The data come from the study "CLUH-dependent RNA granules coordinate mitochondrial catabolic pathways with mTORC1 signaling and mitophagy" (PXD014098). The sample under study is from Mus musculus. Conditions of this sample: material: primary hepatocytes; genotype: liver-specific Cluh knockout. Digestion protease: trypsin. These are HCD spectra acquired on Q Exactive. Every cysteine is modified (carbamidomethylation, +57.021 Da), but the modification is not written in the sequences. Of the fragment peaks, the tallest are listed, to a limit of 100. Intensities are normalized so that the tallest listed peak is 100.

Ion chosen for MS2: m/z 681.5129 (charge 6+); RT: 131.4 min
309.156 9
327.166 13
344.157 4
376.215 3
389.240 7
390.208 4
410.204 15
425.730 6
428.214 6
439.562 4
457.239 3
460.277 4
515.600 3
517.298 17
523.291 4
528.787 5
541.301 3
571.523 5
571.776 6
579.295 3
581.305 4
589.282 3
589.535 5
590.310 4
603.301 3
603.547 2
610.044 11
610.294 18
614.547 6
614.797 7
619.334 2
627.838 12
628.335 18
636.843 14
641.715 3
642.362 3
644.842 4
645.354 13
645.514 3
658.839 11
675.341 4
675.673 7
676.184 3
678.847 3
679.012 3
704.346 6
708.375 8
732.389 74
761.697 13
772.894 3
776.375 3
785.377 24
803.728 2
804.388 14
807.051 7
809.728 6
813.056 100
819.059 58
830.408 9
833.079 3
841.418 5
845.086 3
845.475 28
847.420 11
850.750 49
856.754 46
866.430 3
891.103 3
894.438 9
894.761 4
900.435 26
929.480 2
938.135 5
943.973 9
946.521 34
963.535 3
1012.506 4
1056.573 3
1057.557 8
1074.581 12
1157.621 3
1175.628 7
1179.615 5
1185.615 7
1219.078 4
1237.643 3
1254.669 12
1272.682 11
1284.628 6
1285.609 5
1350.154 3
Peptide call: EGRVISHAISEHVEDAGVHSGDATLMLPTQTISQGAIEK, high, 99%
Modified residues: none; Monoisotopic mass: 4083.0331 Da; Share of listed intensity explained: 65%; Cleavages seen: 28 of 38; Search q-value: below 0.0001; From protein: Carbamoyl-phosphate synthase [ammonia], mitochondrial (Cps1, Q8C196); Neutral mass: 4083.034 Da
Marked peaks:
389.240: y3+
460.277: y4+
517.298: y5+
645.354: y6+
732.389: y7+
845.475: y8+
946.521: y9+
1074.581: y10+
1175.628: y11+
1272.682: y12+
636.843: y12++
847.420: y25+++
642.362: b6+
390.208: b7++
425.730: b8++
963.535: b9+
1179.615: b11+
590.310: b11++
658.839: b12++
439.562: b12+++
708.375: b13++
772.894: b14++
515.600: b14+++
830.408: b15++
894.438: b17++
943.973: b18++
1012.506: b19++
675.341: b19+++
704.346: b20+++
761.697: b22+++
785.377: b23+++
819.059: b24+++
1284.628: b25++
856.754: b25+++
1350.154: b26++
900.435: b26+++
938.135: b27+++
628.335: y6-NH3+
1056.573: y10-H2O+
1057.557: y10-NH3+
528.787: y10-H2O++
1157.621: y11-H2O+
1254.669: y12-H2O+
627.838: y12-H2O++
581.305: b11-H2O++
1219.078: b24-H2O++
309.156: int. PTQ-H2O
327.166: int. PTQ
344.157: int. SQGA
428.214: int. PTQT
541.301: int. PTQTI
675.673: b19+++ M+1